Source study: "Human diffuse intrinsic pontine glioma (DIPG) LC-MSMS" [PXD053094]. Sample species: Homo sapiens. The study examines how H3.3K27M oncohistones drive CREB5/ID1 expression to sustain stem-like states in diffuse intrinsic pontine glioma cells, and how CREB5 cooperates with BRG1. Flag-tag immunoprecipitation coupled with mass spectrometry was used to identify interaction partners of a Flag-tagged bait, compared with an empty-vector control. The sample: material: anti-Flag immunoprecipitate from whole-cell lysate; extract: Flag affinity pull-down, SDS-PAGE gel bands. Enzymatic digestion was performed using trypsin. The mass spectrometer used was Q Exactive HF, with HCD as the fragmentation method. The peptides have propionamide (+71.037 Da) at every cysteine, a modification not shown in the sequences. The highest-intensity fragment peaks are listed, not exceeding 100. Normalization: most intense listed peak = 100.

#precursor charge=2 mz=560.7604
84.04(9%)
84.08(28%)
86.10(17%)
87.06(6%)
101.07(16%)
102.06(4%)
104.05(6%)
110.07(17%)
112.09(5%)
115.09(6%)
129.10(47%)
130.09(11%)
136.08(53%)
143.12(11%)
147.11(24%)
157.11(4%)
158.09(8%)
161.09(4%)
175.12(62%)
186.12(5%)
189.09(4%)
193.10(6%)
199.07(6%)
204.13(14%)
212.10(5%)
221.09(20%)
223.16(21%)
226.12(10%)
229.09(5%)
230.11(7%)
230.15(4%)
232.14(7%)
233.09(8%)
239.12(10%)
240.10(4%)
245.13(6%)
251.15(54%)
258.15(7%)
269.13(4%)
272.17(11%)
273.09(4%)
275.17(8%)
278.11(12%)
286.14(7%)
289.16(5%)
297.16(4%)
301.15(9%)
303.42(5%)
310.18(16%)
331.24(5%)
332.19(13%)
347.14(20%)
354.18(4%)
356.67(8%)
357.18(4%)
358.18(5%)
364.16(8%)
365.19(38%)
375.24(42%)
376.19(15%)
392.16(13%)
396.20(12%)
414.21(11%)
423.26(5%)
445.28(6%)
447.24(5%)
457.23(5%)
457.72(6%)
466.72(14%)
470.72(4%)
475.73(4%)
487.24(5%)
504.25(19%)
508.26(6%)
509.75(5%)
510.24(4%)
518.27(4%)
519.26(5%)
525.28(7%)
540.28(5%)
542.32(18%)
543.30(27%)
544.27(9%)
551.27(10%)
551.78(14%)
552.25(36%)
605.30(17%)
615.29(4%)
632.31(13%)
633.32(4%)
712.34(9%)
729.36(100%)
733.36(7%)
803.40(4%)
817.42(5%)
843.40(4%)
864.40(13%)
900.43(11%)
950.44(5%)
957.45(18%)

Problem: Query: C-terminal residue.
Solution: Arginine [R].

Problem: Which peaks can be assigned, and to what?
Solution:
175.12 y1 +R
289.16 y2 +N
376.19 y3 +S
504.25 y4 +Q
632.31 y5 +Q
729.36 y6 +P
365.19 y6++
843.40 y7 +N
900.43 y8 +G
957.45 y9 +G
221.09 b2 +YG
278.11 b3 +G
392.16 b4 +N
157.11 y1-H2O
158.09 y1-NH3
615.29 y5-NH3
712.34 y6-NH3
356.67 y6-NH3++
470.72 y9-NH3++
193.10 a2
364.16 a4
552.25 prec-NH3++
229.09 internal-GGN
269.13 internal-GNP
84.04 Imm-Q-NH3
87.06 Imm-N
101.07 Imm-Q
112.09 Imm-R-NH3
136.08 Imm-Y

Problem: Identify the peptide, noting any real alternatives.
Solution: YGGNPQQSNR - confident, 99%

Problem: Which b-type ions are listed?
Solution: b2, b3 and b4.

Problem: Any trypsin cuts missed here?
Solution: No, none.

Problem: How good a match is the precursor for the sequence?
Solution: Expected m/z 560.7601; deviation +0.5 ppm.

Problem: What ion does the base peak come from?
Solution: m/z 729.36 is y6: the last 6 residues (PQQSNR), charge 1+.